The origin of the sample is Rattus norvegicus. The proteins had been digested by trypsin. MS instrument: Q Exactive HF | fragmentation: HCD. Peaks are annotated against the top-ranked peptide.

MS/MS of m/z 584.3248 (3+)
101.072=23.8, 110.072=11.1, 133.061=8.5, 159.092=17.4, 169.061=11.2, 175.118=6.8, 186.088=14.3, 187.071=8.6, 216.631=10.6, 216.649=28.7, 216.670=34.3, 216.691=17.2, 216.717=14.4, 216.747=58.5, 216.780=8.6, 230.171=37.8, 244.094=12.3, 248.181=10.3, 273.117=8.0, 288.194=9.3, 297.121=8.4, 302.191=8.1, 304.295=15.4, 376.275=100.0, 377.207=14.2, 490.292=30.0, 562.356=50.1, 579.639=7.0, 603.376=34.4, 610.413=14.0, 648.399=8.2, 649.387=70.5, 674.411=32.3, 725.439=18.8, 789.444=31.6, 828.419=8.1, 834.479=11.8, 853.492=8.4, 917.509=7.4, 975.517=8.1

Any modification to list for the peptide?
Yes. Modification list: a TMT 6/10/11-plex tag on the N-terminus, oxidation on M1 and a TMT 6/10/11-plex tag on K11.

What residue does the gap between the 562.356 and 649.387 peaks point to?
Gap: 87.031 | Match: serine (S) | Residue mass: 87.032

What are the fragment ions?
imm(Q) = 101.07, imm(W) = 159.09, QG internal = 186.09, AD internal = 187.07, intact tag = 230.17, DQ internal = 244.09, y1+ = 376.28, b1+ = 377.21, b2+ = 490.29, y2+ = 562.36, b3+ = 603.38, b4-CH4SO+ = 610.41, y3+ = 649.39, b4+ = 674.41, b5-CH4SO+ = 725.44, b5+ = 789.44, y5+ = 834.48, b6+ = 917.51

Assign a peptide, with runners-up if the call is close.
[+229.1629]-M[+15.9949]LLADQGQSWK[+229.1629] - 99%

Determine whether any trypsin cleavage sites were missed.
Zero.

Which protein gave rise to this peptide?
Glutathione S-transferase P (Gstp1, P04906), residues 20 to 30; the same sequence is also encoded elsewhere (other genes: 3).